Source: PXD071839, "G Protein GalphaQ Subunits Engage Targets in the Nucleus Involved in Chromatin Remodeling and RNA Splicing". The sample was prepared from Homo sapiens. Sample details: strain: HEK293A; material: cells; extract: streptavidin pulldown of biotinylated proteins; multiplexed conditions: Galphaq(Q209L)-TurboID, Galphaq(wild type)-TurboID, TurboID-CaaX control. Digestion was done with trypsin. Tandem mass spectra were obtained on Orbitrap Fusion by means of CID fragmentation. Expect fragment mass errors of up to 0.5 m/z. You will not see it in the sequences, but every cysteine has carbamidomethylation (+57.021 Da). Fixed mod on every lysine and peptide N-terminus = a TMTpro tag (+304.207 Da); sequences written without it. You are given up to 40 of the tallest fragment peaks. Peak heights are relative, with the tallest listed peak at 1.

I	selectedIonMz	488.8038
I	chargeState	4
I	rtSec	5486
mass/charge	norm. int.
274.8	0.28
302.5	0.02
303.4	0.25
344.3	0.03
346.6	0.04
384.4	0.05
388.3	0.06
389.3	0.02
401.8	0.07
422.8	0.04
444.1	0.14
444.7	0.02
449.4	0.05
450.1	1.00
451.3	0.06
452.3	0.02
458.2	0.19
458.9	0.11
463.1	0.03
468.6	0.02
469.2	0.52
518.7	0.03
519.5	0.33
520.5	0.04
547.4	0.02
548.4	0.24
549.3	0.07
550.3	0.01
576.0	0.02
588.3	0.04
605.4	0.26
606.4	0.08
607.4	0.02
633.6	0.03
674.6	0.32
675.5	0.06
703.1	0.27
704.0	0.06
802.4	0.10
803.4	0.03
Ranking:
#1 GPEVDIKGPK	outside chance, 35%
#2 GPEVDLKGPK	outside chance, 35%
#3 APDVDIKGPK	outside chance, 25%
Precursor neutral mass: 1951.186 Da
Fragment ions under the best match:
m/z 274.8: y2 2+
m/z 303.4: y3 2+
m/z 401.8: b5 2+
m/z 458.2: b6 2+
m/z 519.5: y4 2+
m/z 548.4: y2
m/z 549.3: y2 13C
m/z 576.0: y5 2+
m/z 605.4: y3
m/z 606.4: y3 13C
m/z 633.6: y6 2+
m/z 674.6: b7 2+
m/z 703.1: b8 2+
m/z 802.4: b5
m/z 803.4: b5 13C